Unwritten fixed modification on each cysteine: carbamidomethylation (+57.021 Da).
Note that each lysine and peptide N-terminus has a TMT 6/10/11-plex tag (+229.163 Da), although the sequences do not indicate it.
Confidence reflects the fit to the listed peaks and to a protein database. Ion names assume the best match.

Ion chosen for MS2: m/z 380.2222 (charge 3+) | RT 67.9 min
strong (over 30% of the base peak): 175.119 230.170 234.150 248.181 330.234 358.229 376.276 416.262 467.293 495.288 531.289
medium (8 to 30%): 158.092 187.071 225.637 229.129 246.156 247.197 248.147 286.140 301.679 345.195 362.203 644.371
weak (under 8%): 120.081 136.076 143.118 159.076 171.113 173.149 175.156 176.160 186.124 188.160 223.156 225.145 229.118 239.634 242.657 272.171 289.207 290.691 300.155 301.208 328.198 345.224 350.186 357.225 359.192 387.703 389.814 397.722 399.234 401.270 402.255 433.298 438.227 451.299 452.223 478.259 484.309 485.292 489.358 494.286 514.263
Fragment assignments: [(175.119, "y1 +R"), (246.156, "y2 +A"), (345.224, "y3 +V"), (416.262, "y4 +A"), (531.289, "y5 +D"), (644.371, "y6 +I"), (358.229, "b1 +Q"), (495.288, "b2 +H"), (248.147, "b2^2+"), (362.203, "b4^2+ +ID"), (397.722, "b5^2+ +A"), (158.092, "y1-NH3"), (229.129, "y2-NH3"), (328.198, "y3-NH3"), (399.234, "y4-NH3"), (514.263, "y5-NH3"), (478.259, "b2-NH3"), (239.634, "b2-NH3^2+"), (330.234, "a1"), (467.293, "a2"), (143.118, "internal-AV-CO"), (159.076, "internal-DA-CO"), (171.113, "internal-AV"), (187.071, "internal-DA"), (229.118, "internal-ID"), (286.140, "internal-DAV"), (300.155, "internal-IDA"), (230.170, "whole tag")]
First choice: QHIDAVAR (99%)
Modifications: only the fixed ones; Theoretical neutral mass: 1137.6457 Da; Precursor error: -0.9 ppm; Explained intensity: 66%; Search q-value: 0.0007; From protein: ATP-dependent RNA helicase DDX24 (DDX24, Q9GZR7); Residues: 405-412; Species: Homo sapiens; Observed mass: 1137.645 Da

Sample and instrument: Sample: Homo sapiens. Sample details: material: lung tissue; clinical group: never-smoker lung adenocarcinoma without EGFR or ALK alteration; extract: tryptic peptides, high-pH reversed-phase fraction, global proteome; fraction: 2. Proteolysis: trypsin. Note that the data were acquired on Q Exactive with HCD fragmentation.